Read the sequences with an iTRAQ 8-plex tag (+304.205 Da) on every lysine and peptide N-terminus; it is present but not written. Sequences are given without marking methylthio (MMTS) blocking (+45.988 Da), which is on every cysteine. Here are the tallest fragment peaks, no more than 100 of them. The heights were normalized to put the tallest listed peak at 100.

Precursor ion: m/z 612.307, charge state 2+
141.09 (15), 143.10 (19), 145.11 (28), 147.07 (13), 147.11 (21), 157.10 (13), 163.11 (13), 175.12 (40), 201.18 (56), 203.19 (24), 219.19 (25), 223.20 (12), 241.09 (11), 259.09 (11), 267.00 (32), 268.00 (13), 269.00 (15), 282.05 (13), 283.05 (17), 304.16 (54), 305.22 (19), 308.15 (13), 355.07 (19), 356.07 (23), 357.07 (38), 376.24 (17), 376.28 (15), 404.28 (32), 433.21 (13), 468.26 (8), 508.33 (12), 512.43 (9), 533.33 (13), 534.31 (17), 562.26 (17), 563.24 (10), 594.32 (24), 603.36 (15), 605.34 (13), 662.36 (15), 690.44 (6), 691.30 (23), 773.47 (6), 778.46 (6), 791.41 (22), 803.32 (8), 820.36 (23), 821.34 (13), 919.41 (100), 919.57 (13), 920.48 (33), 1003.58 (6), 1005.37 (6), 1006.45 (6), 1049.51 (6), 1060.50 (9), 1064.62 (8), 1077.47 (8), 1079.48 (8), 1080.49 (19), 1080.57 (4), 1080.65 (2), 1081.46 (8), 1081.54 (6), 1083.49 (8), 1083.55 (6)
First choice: VEEEEER (highly likely)
Mods: only the fixed ones; Formula: C43[13C]7H82N13[15N]O21; Calculated mass: 1222.5984 Da; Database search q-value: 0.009; Measured neutral mass: 1222.599 Da; Order not shown by the fragments: none
Labelled peaks:
y(1) 175.12
y(2) 304.16
a(1) 376.28
b(1) 404.28
y(3) 433.21
b(2) 533.33
y(4) 562.26
b(3) 662.36
y(5) 691.30
b(4) 791.41
y(6)-NH3 803.32
b(6) 1049.51

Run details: Source species: Homo sapiens. Conditions of this sample: strain: Calu-3; material: cells. Digestion: trypsin. What were the spectra measured on? TripleTOF 5600.